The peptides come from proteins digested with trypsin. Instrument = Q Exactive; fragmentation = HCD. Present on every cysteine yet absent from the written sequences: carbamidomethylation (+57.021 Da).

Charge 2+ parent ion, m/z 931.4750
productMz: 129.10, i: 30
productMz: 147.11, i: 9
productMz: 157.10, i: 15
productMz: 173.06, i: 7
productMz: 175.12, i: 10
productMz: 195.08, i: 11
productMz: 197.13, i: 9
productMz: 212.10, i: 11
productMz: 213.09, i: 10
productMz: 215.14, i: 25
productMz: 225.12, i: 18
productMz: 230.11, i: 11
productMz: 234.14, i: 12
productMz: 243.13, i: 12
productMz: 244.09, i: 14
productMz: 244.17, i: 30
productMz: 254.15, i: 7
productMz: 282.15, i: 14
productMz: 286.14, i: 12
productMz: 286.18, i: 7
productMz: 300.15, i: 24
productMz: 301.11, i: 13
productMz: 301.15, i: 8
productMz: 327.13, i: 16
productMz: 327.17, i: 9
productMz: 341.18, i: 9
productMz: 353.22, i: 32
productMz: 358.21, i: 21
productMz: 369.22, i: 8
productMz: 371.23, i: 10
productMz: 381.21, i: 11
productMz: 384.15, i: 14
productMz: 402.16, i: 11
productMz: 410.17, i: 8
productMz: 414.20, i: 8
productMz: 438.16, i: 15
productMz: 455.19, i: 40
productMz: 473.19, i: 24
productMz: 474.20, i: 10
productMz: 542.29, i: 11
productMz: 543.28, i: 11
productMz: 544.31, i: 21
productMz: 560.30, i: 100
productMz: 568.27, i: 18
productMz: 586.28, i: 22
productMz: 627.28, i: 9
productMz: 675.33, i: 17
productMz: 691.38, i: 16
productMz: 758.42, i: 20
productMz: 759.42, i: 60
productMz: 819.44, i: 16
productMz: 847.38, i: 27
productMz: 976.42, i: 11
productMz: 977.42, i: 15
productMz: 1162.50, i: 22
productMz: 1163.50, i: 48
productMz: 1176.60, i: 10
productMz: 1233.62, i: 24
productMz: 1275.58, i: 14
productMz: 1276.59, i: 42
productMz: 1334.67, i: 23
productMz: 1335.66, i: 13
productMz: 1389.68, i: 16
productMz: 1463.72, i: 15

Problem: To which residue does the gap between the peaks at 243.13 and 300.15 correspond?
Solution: The residue matching the gap of 57.02 is glycine (G), residue mass 57.02.

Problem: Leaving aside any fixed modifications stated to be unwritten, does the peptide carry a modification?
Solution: The answer is no.

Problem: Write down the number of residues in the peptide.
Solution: A total of 18 residues.

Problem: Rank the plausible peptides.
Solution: EIGVETGGSNVQFSVNPK
Match confidence: 90%

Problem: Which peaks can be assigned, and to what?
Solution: 560.30 y10++; 129.10 y1-H2O; 244.17 y2; 215.14 a2; 1233.62 y12; 300.15 b3; 1334.67 y13; 544.31 y5; 358.21 y3; 225.12 b2-H2O; 691.38 y6; 819.44 y7; 1463.72 y14; 282.15 b3-H2O; 286.14 internal GVE; 243.13 b2; 381.21 b4-H2O; 1176.60 y11; 341.18 y3-NH3; 147.11 y1; 301.15 internal SNV

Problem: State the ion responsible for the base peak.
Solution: The peak at m/z 560.30 is assigned to y10++, which represents the last 10 residues (SNVQFSVNPK), charge 2+.

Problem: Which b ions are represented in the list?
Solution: b2 and b3.